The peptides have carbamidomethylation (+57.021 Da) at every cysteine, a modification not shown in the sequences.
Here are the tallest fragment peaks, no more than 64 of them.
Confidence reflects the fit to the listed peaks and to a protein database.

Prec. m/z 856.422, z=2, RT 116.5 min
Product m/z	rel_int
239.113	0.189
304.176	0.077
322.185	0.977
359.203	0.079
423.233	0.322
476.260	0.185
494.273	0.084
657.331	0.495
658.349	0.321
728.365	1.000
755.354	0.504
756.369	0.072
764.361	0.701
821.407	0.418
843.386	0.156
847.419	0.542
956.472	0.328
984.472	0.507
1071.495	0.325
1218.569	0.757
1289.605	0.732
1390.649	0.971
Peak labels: 657.331: y6 | 728.365: y7 | 843.386: y8 | 956.472: y9 | 1071.495: y10 | 1218.569: y11 | 1289.605: y12 | 1390.649: y13 | 764.361: y14 2+ | 322.185: b3 | 423.233: b4 | 494.273: b5 | 756.369: b7 | 984.472: b9 | 755.354: y14-H2O 2+ | 304.176: b3-H2O | 476.260: b5-H2O | 847.419: precursor-H2O 2+ | 239.113: int(HT)
Best hit: ALHTAFDLDAPARQGE, 99%
Formula: C74H114N22O25 | Calculated mass: 1710.8325 Da | Bond coverage: 9 of 15 | Taxon: Pseudomonas putida | Observed mass: 1710.829 Da

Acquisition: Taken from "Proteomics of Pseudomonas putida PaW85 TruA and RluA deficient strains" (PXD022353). Taxon: Pseudomonas putida KT2440. Sample conditions: strain: PaW85 (KT2440 isogenic); material: whole cells; genotype: truA deletion; medium: M9 glucose + casamino acids; time: mid-log phase. Protein digestion was performed with trypsin. Instrument | LTQ Orbitrap XL.